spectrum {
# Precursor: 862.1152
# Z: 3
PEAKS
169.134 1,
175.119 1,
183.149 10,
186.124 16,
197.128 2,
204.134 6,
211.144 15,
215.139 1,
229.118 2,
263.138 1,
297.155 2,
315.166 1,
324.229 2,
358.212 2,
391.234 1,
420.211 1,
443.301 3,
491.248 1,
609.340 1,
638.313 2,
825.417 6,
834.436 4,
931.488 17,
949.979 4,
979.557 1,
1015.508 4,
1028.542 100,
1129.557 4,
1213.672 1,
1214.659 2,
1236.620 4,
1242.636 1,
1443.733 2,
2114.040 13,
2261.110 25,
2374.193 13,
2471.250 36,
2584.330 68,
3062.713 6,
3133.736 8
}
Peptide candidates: {"IPLFNTDVDNLEGKPPPVFASEGK": "99%"}
Elemental formula: C118H182N28O37; Precursor error: +0.7 ppm; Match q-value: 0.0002; Protein: Pseudouridylate synthase 7 homolog (Pus7, Q91VU7); Position in protein: 595-618; Organism: Mus musculus; Neutral mass: 2583.324 Da
Annotation: 1028.54 is y10; 2584.33 is precursor; 2471.25 is y23; 2261.11 is y21; 931.49 is y9; 186.12 is y2-H2O; 211.14 is b2; 2114.04 is y20; 2374.19 is y22; 183.15 is a2; 204.13 is y2; 1129.56 is b10; 834.44 is y8; 1015.51 is b9; 949.98 is y18++; 638.31 is y6; 358.21 is internal PLF; 197.13 is internal PV; 324.23 is b3; 1242.64 is b11; 420.21 is y4; 491.25 is y5; 609.34 is internal PPPVFA; 391.23 is internal PPPV; 315.17 is y3-H2O; 169.13 is internal PV-CO

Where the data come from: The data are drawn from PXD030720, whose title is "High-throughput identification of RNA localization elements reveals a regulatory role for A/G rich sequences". Species of origin: Mus musculus. Conditions of this sample: material: RNA pull-down eluate from differentiated neuronal cell lysate; extract: desthiobiotinylated RNA affinity purification. enzyme=trypsin. Data acquired on Q Exactive HF. The peak lists were processed by MaxQuant, which moves fragments of known charge to their 1+ m/z.